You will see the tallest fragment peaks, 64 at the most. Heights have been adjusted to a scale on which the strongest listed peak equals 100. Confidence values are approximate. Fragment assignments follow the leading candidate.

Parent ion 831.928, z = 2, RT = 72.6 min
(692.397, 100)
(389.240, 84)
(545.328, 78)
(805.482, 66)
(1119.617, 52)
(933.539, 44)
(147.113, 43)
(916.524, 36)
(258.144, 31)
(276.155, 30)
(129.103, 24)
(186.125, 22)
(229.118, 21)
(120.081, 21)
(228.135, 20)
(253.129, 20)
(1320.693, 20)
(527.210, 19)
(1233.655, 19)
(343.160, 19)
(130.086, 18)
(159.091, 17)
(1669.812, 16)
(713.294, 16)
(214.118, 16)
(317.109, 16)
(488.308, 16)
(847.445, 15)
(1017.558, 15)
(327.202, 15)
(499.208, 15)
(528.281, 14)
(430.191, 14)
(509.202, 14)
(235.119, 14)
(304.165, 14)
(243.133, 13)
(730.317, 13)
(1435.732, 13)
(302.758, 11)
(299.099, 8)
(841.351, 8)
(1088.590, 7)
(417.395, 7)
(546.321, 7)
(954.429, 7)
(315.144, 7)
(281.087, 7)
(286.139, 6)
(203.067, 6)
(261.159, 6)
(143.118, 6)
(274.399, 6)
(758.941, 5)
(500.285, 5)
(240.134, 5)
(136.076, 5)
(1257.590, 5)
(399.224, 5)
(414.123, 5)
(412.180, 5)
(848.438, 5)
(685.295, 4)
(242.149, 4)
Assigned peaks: y6 = 692.397; y3 = 389.240; y5 = 545.328; y7 = 805.482; y9 = 1119.617; y8 = 933.539; y1 = 147.113; y2-H2O = 258.144; y2 = 276.155; y1-H2O = 129.103; internal ID = 229.118; imm. F = 120.081; b3 = 228.135; y11 = 1320.693; b6-NH3 = 527.210; y10 = 1233.655; b4 = 343.160; y1-NH3 = 130.086; imm. W = 159.091; b7-NH3 = 713.294; internal DSN = 317.109; y4 = 488.308; b5 = 430.191; internal FGV = 304.165; internal LE = 243.133; b7 = 730.317; y12 = 1435.732; internal DSN-H2O = 299.099; b8-NH3 = 841.351; b9-NH3 = 954.429; internal WQ = 315.144; internal GID = 286.139; internal DS = 203.067; internal IF = 261.159; b12-NH3 = 1257.590; internal GVLE = 399.224; b5-H2O = 412.180; internal QI = 242.149
Suggested sequence: GGIDSNWQIFGVLEK
Estimated confidence: very strong
Modified residues: none | Formula: C76H115N19O23 | Theoretical neutral mass: 1661.8413 Da | Backbone bonds with an ion: 12 of 14 | Protein: Mitochondrial import receptor subunit TOM40 homolog 1 (Tom40, Q9U4L6) | Species: Drosophila melanogaster | Observed mass: 1661.841 Da | Stretches of unproven order: G1-I3
Probable co-eluting peptide: NVIFVAGLGGIGLDTSK, charge 2, m/z 830.97; its peaks: b2 = 214.118; b3 = 327.202; y9 = 847.445; y11 = 1017.558; y12 = 1088.590

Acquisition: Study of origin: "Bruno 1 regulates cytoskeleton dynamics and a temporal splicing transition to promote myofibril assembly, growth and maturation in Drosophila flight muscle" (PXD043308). The sample comes from Drosophila melanogaster. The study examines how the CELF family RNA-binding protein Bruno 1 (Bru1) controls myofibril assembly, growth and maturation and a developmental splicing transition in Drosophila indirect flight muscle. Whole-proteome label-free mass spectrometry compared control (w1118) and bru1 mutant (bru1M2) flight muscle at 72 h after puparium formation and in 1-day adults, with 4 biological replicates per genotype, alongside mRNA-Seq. Recorded for this sample: material: flight muscle. Proteins were subjected to digestion with trypsin. Instrument: Q Exactive HF; fragmentation: HCD.